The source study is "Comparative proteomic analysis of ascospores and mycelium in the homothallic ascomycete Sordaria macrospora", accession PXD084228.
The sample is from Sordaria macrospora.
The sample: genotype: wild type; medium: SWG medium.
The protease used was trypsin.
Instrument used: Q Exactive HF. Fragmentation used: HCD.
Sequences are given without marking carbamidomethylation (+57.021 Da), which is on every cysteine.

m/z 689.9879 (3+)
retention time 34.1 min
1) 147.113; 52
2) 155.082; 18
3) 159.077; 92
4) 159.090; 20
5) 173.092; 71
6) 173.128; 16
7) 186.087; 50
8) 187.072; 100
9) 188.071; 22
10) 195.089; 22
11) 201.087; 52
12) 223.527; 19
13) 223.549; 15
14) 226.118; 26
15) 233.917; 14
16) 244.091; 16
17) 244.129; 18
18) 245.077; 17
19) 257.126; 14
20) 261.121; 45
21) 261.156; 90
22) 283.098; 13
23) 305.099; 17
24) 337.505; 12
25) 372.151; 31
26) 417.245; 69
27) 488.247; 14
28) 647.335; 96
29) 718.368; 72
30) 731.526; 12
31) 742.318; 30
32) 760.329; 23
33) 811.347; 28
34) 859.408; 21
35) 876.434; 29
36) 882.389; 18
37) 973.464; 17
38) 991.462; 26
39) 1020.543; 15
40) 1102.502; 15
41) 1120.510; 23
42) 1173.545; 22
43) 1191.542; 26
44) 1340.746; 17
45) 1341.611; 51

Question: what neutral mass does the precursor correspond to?
Neutral mass: 2066.942 Da; formula: (m/z − 1.00728) × 3.

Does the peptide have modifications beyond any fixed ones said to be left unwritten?
No, none to report.

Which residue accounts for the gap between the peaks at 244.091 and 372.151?
The spacing comes out at 128.060. That corresponds to glutamine (Q), residue mass 128.059.

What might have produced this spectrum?
DAGQFGTTVAEDGTATEGVNK [confident, 99%]

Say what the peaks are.
147.113 = y1, 155.082 = internal TA-H2O, 159.077 = a2, 173.092 = internal TA, 186.087 = internal GQ, 187.072 = b2, 201.087 = internal AE, 244.091 = b3, 244.129 = y2-NH3, 245.077 = internal ED, 257.126 = internal AGQ, 261.156 = y2, 372.151 = b4, 417.245 = y4, 647.335 = y6, 718.368 = y7, 760.329 = b8-H2O, 859.408 = b9-H2O, 876.434 = y9, 973.464 = y10-H2O, 991.462 = y10, 1102.502 = y11-H2O, 1120.510 = y11, 1173.545 = y12-H2O, 1191.542 = y12